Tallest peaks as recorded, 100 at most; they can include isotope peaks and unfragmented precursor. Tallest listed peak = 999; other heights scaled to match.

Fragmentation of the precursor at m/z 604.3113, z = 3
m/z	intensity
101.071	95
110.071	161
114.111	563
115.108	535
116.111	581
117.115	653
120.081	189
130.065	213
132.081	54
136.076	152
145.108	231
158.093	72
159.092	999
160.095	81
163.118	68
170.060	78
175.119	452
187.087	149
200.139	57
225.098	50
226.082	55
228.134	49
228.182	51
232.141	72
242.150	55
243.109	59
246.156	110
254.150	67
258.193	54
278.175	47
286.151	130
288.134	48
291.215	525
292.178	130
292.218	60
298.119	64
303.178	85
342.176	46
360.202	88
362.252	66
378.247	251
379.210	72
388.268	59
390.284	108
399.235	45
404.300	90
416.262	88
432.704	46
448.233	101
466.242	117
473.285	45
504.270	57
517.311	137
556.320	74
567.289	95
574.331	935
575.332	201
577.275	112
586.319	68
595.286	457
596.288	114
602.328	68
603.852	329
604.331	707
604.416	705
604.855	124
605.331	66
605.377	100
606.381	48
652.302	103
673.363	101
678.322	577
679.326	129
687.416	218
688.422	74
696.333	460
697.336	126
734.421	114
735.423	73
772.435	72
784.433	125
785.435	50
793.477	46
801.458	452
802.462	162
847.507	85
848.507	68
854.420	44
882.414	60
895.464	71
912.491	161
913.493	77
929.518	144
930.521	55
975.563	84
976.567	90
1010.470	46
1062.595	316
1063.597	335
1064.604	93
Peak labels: imm Q at 101.071, tag reporter at 114.111, tag reporter at 115.108, tag reporter at 116.111, tag reporter at 117.115, imm F at 120.081, cleaved tag at 145.108, y1-NH3 at 158.093, imm W at 159.092, imm W M+1 at 160.095, y1 at 175.119, internal-NL-CO at 200.139, internal-NL at 228.134, internal-LQ at 242.150, internal-QN at 243.109, y2-NH3 at 286.151, internal-TW at 288.134, b1 at 292.178, y2 at 303.178, b2 at 379.210, y3-NH3 at 399.235, y3 at 416.262, b3-H2O at 448.233, b3 at 466.242, y4 at 517.311, y5-H2O at 556.320, a4 at 567.289, y5 at 574.331, y5 M+1 at 575.332, b4-H2O at 577.275, b4 at 595.286, b4 M+1 at 596.288, b5-H2O at 678.322, b5-H2O M+1 at 679.326, y6 at 687.416, y6 M+1 at 688.422, b5 at 696.333, b5 M+1 at 697.336, y7-NH3 at 784.433, y7-NH3 M+1 at 785.435, y7 at 801.458, y7 M+1 at 802.462, a6 at 854.420, b6 at 882.414, y8-NH3 at 912.491, y8-NH3 M+1 at 913.493, y8 at 929.518, y8 M+1 at 930.521, b7 at 1010.470
Candidates: {"[+144.1021]-FSSETWQNLGTLQR": "near certain, 99%"}
Modifications: an iTRAQ 4-plex tag on the N-terminus
Formula: C77[13C]3H123N22[15N]O25
Theoretical neutral mass: 1809.9131 Da
Precursor mass error: -0.6 ppm
Bonds covered: 13 of 13
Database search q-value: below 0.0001
Measured neutral mass: 1809.912 Da
Residues the ladder does not order: none

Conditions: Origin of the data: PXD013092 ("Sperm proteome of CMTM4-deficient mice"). This sample is of Mus musculus origin. Sample details: material: sperm; itraq mix: Cmtm4 knockout and wild type. Digestion was done with trypsin. Which instrument? Q Exactive.